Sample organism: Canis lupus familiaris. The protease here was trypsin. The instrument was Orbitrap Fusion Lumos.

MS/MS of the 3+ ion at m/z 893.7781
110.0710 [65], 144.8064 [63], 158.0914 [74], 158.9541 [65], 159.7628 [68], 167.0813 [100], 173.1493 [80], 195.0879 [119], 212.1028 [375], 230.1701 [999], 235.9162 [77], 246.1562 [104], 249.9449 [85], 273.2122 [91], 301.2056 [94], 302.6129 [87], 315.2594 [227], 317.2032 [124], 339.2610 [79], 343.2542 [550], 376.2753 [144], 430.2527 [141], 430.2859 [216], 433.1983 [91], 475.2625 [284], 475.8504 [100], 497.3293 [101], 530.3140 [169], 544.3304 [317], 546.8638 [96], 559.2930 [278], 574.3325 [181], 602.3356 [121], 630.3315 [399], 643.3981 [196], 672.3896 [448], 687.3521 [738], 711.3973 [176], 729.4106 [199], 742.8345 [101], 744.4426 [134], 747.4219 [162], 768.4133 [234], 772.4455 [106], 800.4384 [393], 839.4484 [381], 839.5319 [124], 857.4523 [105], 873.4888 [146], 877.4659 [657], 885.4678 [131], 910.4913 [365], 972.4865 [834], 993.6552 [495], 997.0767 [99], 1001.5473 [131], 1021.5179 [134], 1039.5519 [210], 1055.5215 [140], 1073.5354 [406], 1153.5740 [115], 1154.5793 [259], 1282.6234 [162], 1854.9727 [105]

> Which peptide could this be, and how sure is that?
[TMT6plex]-AEEAGIGDTPNLEDQAAGHVTQAR
Assignment confidence: 0.99

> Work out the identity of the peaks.
110.07 -> imm(H), 158.09 -> y1-17, 195.09 -> GH internal, 212.10 -> PN internal, 230.17 -> whole tag, 246.16 -> y2, 273.21 -> a1, 301.21 -> b1, 430.25 -> b2, 475.26 -> y4, 559.29 -> b3, 574.33 -> y5, 602.34 -> a4, 630.33 -> b4, 687.35 -> b5, 711.40 -> y6, 768.41 -> y7, 772.45 -> a6, 800.44 -> b6, 839.45 -> y8, 857.45 -> b7, 910.49 -> y9, 972.49 -> b8, 1021.52 -> y10-17, 1055.52 -> b9-18, 1073.54 -> b9, 1153.57 -> y11, 1282.62 -> y12

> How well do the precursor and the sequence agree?
Using the theoretical m/z of 893.7772, one obtains an error of +1.0 ppm.